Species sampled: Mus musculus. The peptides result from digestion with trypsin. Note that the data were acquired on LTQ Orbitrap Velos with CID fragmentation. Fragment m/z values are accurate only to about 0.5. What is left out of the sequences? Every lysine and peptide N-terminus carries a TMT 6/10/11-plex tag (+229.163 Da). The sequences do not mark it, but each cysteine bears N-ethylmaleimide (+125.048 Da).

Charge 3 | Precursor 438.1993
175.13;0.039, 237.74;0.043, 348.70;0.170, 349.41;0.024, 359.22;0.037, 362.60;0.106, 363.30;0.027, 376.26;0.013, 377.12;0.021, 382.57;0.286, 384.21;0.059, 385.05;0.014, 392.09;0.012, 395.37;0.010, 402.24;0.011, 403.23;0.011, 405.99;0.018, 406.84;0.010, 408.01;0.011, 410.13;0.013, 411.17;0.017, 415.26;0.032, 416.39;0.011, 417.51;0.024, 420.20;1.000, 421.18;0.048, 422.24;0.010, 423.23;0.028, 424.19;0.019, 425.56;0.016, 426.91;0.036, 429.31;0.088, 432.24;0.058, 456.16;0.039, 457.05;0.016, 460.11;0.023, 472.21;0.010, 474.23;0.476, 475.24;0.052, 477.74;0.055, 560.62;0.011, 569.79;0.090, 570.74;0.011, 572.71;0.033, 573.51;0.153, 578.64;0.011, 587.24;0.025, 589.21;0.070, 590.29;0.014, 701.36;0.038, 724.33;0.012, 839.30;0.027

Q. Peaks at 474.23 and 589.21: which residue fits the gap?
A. For a gap of 114.98, the match is aspartate (D), with residue mass 115.03.

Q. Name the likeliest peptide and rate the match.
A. ECHDPSDR (0.99)

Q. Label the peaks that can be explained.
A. y1 at 175.13 | y3 at 377.12 | y4 at 474.23 | y4^2 at 237.74 | y5 at 589.21 | y7^2 at 477.74 | b1 at 359.22 | b2 at 587.24 | b3^2 at 362.60 | b4 at 839.30 | b4^2 at 420.20 | b7^2 at 569.79 | y4 M+1 at 475.24 | y5 M+1 at 590.29